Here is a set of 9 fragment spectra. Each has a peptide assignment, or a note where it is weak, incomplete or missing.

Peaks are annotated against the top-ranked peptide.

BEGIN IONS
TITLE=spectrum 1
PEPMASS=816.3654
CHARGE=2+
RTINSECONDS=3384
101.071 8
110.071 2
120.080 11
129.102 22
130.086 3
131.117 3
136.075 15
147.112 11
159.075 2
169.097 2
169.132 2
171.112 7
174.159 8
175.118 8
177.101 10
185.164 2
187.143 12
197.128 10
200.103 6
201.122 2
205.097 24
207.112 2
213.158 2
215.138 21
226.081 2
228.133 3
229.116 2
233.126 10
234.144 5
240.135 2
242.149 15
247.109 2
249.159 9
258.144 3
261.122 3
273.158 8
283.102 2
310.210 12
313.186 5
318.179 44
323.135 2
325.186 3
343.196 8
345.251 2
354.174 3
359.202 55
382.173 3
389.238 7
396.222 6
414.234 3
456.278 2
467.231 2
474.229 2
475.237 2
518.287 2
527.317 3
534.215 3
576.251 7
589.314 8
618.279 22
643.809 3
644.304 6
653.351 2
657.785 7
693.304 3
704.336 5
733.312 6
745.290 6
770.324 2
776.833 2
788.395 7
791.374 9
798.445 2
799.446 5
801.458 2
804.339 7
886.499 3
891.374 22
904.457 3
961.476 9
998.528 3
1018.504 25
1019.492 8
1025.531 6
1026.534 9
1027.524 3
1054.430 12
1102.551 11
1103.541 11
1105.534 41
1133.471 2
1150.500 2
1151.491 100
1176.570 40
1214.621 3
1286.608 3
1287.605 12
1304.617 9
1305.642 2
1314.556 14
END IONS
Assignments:
  175.12 y1 +R
  359.20 y3 +PS
  474.23 y4 +D
  618.28 y6 +GS
  733.31 y7 +N(deam)
  804.34 y8 +A
  891.37 y9 +S
  1054.43 y10 +Y
  1151.49 y11 +P
  576.25 y11(2+)
  1314.56 y12 +Y
  657.79 y12(2+)
  205.10 b2 +GF
  318.18 b3 +I
  1133.47 y11-H2O
  177.10 a2
  159.08 int SA
  233.13 int YP-CO
  261.12 int YP
  534.22 int PYSAN(deam)
  120.08 imm F
  136.08 imm Y
Candidate sequences:
1. GFIYPYSAN(deam)GSDPSR 99%
Theoretical neutral mass: 1630.7264 Da; Protein: DUF3466 family protein (VC_1485, Q9KRZ8)

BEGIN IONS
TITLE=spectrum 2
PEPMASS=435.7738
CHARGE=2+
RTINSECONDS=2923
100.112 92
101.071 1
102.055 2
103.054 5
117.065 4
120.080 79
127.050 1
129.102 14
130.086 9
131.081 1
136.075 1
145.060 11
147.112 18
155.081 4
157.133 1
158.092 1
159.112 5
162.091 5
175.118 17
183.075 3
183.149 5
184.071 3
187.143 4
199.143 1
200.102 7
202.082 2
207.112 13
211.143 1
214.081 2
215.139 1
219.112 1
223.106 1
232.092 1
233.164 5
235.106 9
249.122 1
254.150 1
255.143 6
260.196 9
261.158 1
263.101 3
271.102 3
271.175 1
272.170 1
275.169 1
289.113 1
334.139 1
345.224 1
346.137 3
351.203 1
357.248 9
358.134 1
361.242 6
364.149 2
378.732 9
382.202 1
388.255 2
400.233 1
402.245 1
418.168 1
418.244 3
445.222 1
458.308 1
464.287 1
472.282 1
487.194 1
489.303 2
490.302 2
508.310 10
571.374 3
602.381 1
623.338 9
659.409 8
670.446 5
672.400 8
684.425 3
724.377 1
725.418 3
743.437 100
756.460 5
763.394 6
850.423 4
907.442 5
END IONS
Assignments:
  147.11 y1 +K
  275.17 y2 +Q
  388.26 y3 +I
  489.30 y4 +T
  602.38 y5 +I
  659.41 y6 +G
  756.46 y7 +P
  378.73 y7(2+)
  211.14 b2 +LP
  129.10 y1-H2O
  130.09 y1-NH3
  472.28 y4-NH3
  464.29 b5-H2O
  183.15 a2
  101.07 imm Q
Candidate sequences:
1. LPGITIQK selected as M+1 90%
Theoretical neutral mass: 868.5382 Da; Protein: Toxin coregulated pilus biosynthesis protein P (tcpP, P29485)

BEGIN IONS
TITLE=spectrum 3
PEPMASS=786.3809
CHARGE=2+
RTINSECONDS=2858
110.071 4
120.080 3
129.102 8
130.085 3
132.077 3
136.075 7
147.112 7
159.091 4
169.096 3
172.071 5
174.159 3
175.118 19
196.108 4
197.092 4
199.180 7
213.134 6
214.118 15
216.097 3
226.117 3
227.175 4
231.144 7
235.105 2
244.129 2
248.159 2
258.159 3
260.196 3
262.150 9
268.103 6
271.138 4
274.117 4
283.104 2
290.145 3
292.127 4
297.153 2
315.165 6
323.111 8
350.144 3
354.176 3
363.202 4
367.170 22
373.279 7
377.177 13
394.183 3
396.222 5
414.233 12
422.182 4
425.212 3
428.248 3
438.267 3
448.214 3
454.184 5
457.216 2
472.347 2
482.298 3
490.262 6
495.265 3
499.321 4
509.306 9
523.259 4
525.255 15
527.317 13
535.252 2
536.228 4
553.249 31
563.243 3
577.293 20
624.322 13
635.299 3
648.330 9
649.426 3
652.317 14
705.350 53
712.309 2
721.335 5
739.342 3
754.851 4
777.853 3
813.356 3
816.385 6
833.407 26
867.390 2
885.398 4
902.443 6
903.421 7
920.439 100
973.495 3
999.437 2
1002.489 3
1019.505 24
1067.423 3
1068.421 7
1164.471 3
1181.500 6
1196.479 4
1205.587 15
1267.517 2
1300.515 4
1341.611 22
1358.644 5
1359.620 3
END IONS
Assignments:
  175.12 y1 +R
  290.15 y2 +D
  377.18 y3 +S
  490.26 y4 +L
  577.29 y5 +S
  648.33 y6 +A
  705.35 y7 +G
  833.41 y8 +Q
  920.44 y9 +S
  1019.51 y10 +V
  1205.59 y11 +W
  1358.64 y12 +H(ox)
  214.12 b2 +VN
  367.17 b3 +H(ox)
  553.25 b4 +W
  652.32 b5 +V
  739.34 b6 +S
  816.39 y8-NH3
  903.42 y9-NH3
  1002.49 y10-NH3
  1341.61 y12-NH3
  196.11 b2-H2O
  197.09 b2-NH3
  350.14 b3-NH3
  536.23 b4-NH3
  721.34 b6-H2O
  525.26 a4
  624.32 a5
  216.10 int SQ
  268.10 int NH(ox)
  297.15 int VSQ-H2O
  315.17 int VSQ
  454.18 int NH(ox)W
  110.07 imm H
  159.09 imm W
Candidate sequences:
1. VNH(ox)WVSQGASLSDR 90%
Theoretical neutral mass: 1570.7488 Da; Protein: Small ribosomal subunit protein bS16 (rpsP, Q9KUG0)

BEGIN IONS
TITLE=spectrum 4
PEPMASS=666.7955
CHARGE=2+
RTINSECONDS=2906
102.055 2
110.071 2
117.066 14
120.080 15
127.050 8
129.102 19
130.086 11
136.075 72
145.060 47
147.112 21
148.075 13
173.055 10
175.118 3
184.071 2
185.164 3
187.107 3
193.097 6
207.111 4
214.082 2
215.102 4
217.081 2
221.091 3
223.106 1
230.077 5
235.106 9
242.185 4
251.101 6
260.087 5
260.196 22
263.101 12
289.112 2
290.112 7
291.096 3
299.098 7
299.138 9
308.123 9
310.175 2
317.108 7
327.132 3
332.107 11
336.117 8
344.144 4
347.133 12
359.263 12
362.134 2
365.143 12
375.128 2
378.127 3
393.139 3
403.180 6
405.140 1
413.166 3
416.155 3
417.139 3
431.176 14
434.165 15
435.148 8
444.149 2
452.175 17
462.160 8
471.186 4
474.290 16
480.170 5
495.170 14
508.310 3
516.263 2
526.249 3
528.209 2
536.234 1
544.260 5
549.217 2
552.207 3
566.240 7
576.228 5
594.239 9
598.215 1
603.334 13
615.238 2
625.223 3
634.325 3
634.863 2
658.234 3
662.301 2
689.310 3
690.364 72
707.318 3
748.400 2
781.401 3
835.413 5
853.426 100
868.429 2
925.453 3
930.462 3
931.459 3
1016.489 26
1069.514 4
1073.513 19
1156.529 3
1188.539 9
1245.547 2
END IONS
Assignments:
  147.11 y1 +K
  260.20 y2 +L
  359.26 y3 +V
  474.29 y4 +D
  603.33 y5 +E
  690.36 y6 +S
  853.43 y7 +Y
  1016.49 y8 +Y
  1073.51 y9 +G
  1188.54 y10 +N(deam)
  1245.55 y11 +G
  145.06 b2 +SG
  260.09 b3 +N(deam)
  317.11 b4 +G
  480.17 b5 +Y
  129.10 y1-H2O
  130.09 y1-NH3
  242.19 y2-H2O
  835.41 y7-H2O
  127.05 b2-H2O
  299.10 b4-H2O
  462.16 b5-H2O
  625.22 b6-H2O
  117.07 a2
  289.11 a4
  452.18 a5
  173.06 int GN(deam)
  187.11 int DV-CO
  193.10 int GY-CO
  215.10 int DV
  217.08 int SE
  221.09 int GY
  223.11 int YS-CO
  230.08 int GN(deam)G
  251.10 int YS
  299.14 int YY-CO
  327.13 int YY
  332.11 int SED
  336.12 int N(deam)GY
  344.14 int EDV
  393.14 int GN(deam)GY
  431.18 int SEDV
  471.19 int GYYS
  495.17 int YSED
  102.06 imm E
  136.08 imm Y
Candidate sequences:
1. SGN(deam)GYYSEDVLK 99%
Theoretical neutral mass: 1331.5881 Da; Protein: Acetyltransferase RfbO, CysE/LacA/LpxA/NodL family (VC_0252, H9L4Q4)

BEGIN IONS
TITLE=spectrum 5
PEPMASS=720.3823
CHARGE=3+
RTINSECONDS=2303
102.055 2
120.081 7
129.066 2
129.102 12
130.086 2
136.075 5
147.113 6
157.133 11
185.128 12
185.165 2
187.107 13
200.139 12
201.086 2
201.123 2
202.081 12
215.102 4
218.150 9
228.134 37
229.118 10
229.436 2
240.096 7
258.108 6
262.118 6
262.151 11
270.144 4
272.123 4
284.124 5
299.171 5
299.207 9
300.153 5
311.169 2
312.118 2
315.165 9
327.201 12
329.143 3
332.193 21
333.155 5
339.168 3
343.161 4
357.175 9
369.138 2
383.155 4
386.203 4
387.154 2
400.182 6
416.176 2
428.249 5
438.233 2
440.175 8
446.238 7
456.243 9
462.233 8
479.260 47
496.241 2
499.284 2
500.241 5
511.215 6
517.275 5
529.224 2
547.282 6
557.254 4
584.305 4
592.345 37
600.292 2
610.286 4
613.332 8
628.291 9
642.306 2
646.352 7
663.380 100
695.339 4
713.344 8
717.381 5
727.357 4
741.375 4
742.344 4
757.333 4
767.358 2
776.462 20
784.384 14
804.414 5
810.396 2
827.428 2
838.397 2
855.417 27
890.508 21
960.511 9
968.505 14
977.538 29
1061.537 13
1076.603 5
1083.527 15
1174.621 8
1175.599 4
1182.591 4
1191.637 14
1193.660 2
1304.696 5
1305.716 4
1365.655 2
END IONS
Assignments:
  147.11 y1 +K
  218.15 y2 +A
  332.19 y3 +N
  479.26 y4 +F
  592.35 y5 +I
  663.38 y6 +A
  776.46 y7 +I
  890.51 y8 +N
  977.54 y9 +S
  1076.60 y10 +V
  1191.64 y11 +D
  228.13 b3 +GGI
  327.20 b4 +V
  456.24 b5 +E
  584.31 b6 +Q
  713.34 b7 +E
  784.38 b8 +A
  855.42 b9 +A
  968.51 b10 +I
  1083.53 b11 +D
  1182.59 b12 +V
  129.10 y1-H2O
  130.09 y1-NH3
  201.12 y2-NH3
  315.17 y3-NH3
  462.23 y4-NH3
  646.35 y6-NH3
  960.51 y9-NH3
  438.23 b5-H2O
  695.34 b7-H2O
  767.36 b8-NH3
  838.40 b9-NH3
  1365.66 b14-H2O
  200.14 a3
  299.21 a4
  428.25 a5
  827.43 a9
  157.13 int AI-CO
  185.13 int AI
  187.11 int VS
  201.09 int EA
  202.08 int SN
  215.10 int DV
  229.12 int VE
  240.10 int EQ-H2O
  258.11 int EQ
  262.12 int FN
  272.12 int EAA
  299.17 int NIA
  300.15 int AID
  329.14 int QEA
  333.16 int FNA
  339.17 int VEQ-H2O
  357.18 int VEQ
  386.20 int SNIA
  400.18 int QEAA
  416.18 int DVSN
  446.24 int AIFN
  102.06 imm E
  120.08 imm F
Candidate sequences:
1. GGIVEQEAAIDVSNIAIFNAK 99%
Theoretical neutral mass: 2158.1270 Da; Protein: Large ribosomal subunit protein uL24 (rplX, Q9KNZ5)

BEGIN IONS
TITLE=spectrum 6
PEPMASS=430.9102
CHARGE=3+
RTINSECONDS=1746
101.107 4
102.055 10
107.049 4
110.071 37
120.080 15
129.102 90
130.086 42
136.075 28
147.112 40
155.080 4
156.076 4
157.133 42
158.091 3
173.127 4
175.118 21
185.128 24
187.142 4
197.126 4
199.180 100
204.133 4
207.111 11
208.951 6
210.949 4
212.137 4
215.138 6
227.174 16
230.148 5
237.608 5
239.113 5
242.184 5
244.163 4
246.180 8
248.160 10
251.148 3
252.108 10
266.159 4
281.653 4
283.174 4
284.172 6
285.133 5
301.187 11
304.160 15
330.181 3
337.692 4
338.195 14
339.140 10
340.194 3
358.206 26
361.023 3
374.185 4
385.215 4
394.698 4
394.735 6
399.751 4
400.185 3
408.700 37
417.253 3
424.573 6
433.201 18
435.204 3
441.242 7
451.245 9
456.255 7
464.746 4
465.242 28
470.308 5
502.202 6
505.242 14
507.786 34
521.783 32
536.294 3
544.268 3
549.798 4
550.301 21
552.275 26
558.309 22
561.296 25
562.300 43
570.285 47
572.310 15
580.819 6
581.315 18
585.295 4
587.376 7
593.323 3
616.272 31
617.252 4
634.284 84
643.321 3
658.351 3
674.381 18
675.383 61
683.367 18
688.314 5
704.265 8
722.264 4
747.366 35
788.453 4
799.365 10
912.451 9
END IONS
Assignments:
  147.11 y1 +K
  248.16 y2 +T
  558.31 b5
  408.70 b7(2+) +EE
  465.24 b8(2+) +L
  521.78 b9(2+) +L
  572.31 b10(2+) +T
  129.10 y1-H2O
  130.09 y1-NH3
  230.15 y2-H2O
  799.37 b7-NH3
  400.19 b7-NH3(2+)
  912.45 b8-NH3
  424.57 prec-H2O(3+)
  101.11 imm K
  102.06 imm E
Candidate sequences:
1. SGTRREELLTK selected as M+1 99%
Theoretical neutral mass: 1288.7099 Da; Protein: Transcription termination factor Rho (rho, Q9KV50)

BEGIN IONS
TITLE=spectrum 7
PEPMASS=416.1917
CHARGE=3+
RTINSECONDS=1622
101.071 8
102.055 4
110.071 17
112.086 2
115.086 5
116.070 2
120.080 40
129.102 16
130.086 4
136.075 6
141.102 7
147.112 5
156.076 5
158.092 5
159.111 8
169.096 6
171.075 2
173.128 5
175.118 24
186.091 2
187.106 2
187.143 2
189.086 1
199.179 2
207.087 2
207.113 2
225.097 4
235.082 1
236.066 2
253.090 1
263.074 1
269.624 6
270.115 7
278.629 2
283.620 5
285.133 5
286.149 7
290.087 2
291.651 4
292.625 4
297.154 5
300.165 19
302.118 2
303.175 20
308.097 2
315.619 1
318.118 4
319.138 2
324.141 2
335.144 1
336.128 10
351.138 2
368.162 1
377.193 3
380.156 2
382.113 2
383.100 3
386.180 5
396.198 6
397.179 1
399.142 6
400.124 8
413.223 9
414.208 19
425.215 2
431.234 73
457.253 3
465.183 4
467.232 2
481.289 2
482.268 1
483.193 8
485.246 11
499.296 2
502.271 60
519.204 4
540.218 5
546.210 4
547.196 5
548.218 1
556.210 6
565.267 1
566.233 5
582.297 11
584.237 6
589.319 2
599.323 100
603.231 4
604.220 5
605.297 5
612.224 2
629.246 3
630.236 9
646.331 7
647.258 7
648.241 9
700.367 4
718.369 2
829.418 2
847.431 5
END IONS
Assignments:
  175.12 y1 +R
  303.18 y2 +Q
  431.23 y3 +Q
  502.27 y4 +A
  599.32 y5 +P
  300.17 y5(2+)
  700.37 y6 +T
  847.43 y7 +F
  400.12 b3 +M(ox)N(deam)H
  547.20 b4 +F
  648.24 b5 +T
  158.09 y1-NH3
  286.15 y2-NH3
  413.22 y3-H2O
  414.21 y3-NH3
  485.25 y4-NH3
  582.30 y5-NH3
  291.65 y5-NH3(2+)
  829.42 y7-H2O
  336.13 b3-CH4SO
  382.11 b3-H2O
  383.10 b3-NH3
  483.19 b4-CH4SO
  630.24 b5-H2O
  315.62 b5-H2O(2+)
  141.10 int PA-CO
  169.10 int PA
  225.10 int N(deam)H-CO
  253.09 int N(deam)H
  285.13 int HF
  297.15 int PAQ
  386.18 int HFT
  425.22 int PAQQ
  101.07 imm Q
  110.07 imm H
  112.09 imm R-NH3
  120.08 imm F
Candidate sequences:
1. M(ox)N(deam)HFTPAQQR 65%
2. MN(deam)H(ox)FTPAQQR 30%
Same sequence; the site is what is uncertain.
Protein: Probable queuosine precursor transporter (VC_2706, Q9KNM6)

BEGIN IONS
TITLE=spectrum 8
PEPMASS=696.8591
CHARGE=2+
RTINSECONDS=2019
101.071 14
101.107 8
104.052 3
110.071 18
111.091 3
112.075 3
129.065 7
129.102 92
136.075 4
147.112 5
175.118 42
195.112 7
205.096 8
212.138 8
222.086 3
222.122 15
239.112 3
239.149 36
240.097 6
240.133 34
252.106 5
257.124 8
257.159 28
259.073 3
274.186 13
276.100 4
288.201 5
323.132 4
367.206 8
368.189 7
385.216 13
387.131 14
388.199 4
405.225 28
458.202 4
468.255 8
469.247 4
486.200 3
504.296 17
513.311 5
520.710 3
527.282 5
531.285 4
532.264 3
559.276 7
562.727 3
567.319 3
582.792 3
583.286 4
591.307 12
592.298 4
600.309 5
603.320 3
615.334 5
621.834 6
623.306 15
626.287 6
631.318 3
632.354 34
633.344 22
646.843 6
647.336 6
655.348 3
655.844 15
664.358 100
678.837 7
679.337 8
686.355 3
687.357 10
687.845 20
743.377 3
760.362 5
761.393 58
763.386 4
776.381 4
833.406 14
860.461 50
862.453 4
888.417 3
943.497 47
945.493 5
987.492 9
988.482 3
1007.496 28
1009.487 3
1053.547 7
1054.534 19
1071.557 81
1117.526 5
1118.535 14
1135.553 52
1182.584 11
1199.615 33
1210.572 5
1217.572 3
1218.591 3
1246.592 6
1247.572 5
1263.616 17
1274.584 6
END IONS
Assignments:
  175.12 y1 +R
  274.19 y2 +V
  405.23 y3 +M
  504.30 y4 +V
  632.35 y5 +Q
  761.39 y6 +E
  860.46 y7 +V
  1007.50 y8 +M(ox)
  1135.55 y9 +Q
  1263.62 y10 +Q
  257.16 b2 +KQ
  385.22 b3 +Q
  631.32 b5 +M(ox)V
  760.36 b6 +E
  888.42 b7 +Q
  987.49 b8 +V
  1118.54 b9 +M
  388.20 y3-NH3
  743.38 y6-H2O
  943.50 y8-CH4SO
  1071.56 y9-CH4SO
  559.28 y9-H2O(2+)
  1199.62 y10-CH4SO
  1246.59 y10-NH3
  623.31 y10-H2O(2+)
  239.15 b2-H2O
  240.13 b2-NH3
  367.21 b3-H2O
  368.19 b3-NH3
  468.26 b4-CH4SO
  567.32 b5-CH4SO
  1054.53 b9-CH4SO
  101.11 a1
  664.36 prec-CH4SO(2+)
  687.36 prec-H2O(2+)
  687.85 prec-NH3(2+)
  257.12 int QQ
  276.10 int QM(ox)
  101.07 imm Q
  104.05 imm M
Candidate sequences:
1. KQQM(ox)VEQVMVR selected as M+1 99%
Theoretical neutral mass: 1390.7061 Da; Protein: Negative modulator of initiation of replication (seqA, Q9KQA4)

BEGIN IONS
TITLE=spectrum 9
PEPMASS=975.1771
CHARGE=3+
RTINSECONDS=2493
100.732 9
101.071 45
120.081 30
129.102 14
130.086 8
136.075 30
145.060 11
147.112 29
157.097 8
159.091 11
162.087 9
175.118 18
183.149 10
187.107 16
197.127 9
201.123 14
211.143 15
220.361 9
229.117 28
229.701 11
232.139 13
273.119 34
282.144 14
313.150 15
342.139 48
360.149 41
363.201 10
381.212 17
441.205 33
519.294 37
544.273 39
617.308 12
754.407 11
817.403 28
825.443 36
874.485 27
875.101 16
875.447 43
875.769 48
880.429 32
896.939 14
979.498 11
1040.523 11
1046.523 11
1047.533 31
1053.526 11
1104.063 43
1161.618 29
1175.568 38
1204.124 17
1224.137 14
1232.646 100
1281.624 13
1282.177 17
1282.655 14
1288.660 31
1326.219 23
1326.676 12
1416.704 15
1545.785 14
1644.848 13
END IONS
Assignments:
  175.12 y1 +R
  232.14 y2 +G
  874.49 y8
  1046.52 y10 +GD
  1175.57 y11 +E
  1288.66 y12 +I
  1545.79 y14 +EK
  1644.85 y15 +V
  1104.06 y21(2+)
  1204.12 y23(2+) +SI
  1232.65 y24(2+) +G
  1282.18 y25(2+) +V
  145.06 b2 +SG
  273.12 b3 +Q
  360.15 b4 +S
  817.40 b9
  1224.14 y24-NH3(2+)
  342.14 b4-H2O
  441.21 b5-H2O
  129.10 int VG-CO
  157.10 int VG
  187.11 int SV
  201.12 int SI
  229.12 int VE
  101.07 imm Q
  120.08 imm F
  1047.53 y10 iso1
Candidate sequences:
1. SGQSVGSITASFGVVEKIEGDSLESLIGR selected as M+1 99%
Theoretical neutral mass: 2921.4982 Da; Protein: Diguanylate cyclase VdcA (vdcA, Q9KKZ4)

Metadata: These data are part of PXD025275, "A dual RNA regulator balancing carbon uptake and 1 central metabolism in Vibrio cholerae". The sample under study is from Vibrio cholerae O1 biovar El Tor str. N16961. The digesting enzyme was trypsin. Instrument: Q Exactive Plus, HCD.